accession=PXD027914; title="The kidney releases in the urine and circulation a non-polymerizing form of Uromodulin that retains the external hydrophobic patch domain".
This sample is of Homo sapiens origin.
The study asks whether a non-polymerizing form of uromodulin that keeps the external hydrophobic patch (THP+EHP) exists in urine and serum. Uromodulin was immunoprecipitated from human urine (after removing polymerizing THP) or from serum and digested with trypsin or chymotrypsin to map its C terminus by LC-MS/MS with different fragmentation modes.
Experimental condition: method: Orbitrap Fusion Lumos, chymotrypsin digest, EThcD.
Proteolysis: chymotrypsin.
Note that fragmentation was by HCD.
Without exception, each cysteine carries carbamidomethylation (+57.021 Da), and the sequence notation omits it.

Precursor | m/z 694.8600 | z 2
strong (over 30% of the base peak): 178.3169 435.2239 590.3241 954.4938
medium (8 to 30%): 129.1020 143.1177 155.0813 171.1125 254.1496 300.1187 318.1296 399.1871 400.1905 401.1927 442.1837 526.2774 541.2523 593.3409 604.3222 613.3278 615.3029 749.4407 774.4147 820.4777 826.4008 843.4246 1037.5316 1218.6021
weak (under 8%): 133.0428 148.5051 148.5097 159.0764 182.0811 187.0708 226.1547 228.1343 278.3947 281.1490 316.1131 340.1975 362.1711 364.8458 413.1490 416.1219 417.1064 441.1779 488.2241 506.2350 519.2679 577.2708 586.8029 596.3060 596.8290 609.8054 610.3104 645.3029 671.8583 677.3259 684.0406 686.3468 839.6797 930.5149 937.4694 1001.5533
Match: GLGCARPNKPGVY
Estimated confidence: 0.99
Formula: C60H97N19O17S
Mass error: +1.7 ppm
Explained intensity: 49%
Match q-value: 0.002
Peak identities: 182.0811 = y1, 281.1490 = y2, 435.2239 = y4, 774.4147 = y7, 930.5149 = y8, 1001.5533 = y9, 1218.6021 = y11, 609.8054 = y11^2, 171.1125 = b2, 228.1343 = b3, 615.3029 = b6, 826.4008 = b8, 954.4938 = b9, 526.2774 = b10^2, 604.3222 = b12^2, 937.4694 = b9-17, 143.1177 = a2, 686.3468 = prec-17^2, 155.0813 = internal-PG, 226.1547 = internal-KP, 254.1496 = internal-PGV, 340.1975 = internal-PNK, 593.3409 = internal-PNKPGV, 133.0428 = imm(C(cam)), 610.3104 = y11^2 iso1